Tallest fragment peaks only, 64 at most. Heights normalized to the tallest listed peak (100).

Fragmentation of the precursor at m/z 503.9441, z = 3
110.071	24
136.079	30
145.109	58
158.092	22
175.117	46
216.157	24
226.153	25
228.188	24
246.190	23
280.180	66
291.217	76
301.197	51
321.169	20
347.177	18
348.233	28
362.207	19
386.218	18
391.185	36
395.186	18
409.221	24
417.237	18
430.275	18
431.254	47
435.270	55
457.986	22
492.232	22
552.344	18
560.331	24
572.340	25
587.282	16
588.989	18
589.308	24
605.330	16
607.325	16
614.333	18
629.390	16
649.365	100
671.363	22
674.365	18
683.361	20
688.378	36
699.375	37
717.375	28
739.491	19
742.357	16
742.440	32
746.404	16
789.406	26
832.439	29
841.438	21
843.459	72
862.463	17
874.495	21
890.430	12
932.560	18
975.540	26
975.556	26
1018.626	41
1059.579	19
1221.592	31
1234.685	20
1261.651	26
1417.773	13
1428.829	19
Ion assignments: 175.117 -> y1, 649.365 -> y5, 1018.626 -> y7, 560.331 -> y8 2+, 1234.685 -> y9, 492.232 -> b3, 158.092 -> y1-NH3, 843.459 -> b5-H2O, 136.079 -> immonium Y, 145.109 -> tag ion
Peptide: (itraq4)-MDTPK(itraq4)PLTYR [95%]
Modified residues: an iTRAQ 4-plex tag on the N-terminus and an iTRAQ 4-plex tag on K5 | Theoretical neutral mass: 1508.8265 Da | Bonds covered: 5 of 9 | Protein's organism: Acidithiobacillus ferrooxidans

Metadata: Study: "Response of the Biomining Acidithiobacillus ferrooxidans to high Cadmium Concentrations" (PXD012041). Sample organism: Acidithiobacillus ferrooxidans ATCC 53993. Recorded for this sample: strain: ATCC 53993; material: cells; itraq mix: control (114), adapted to 100 mM CdSO4 (115), 60 min shock in 75 mM CdSO4 (116). The protease used was trypsin. Instrument: TripleTOF 5600.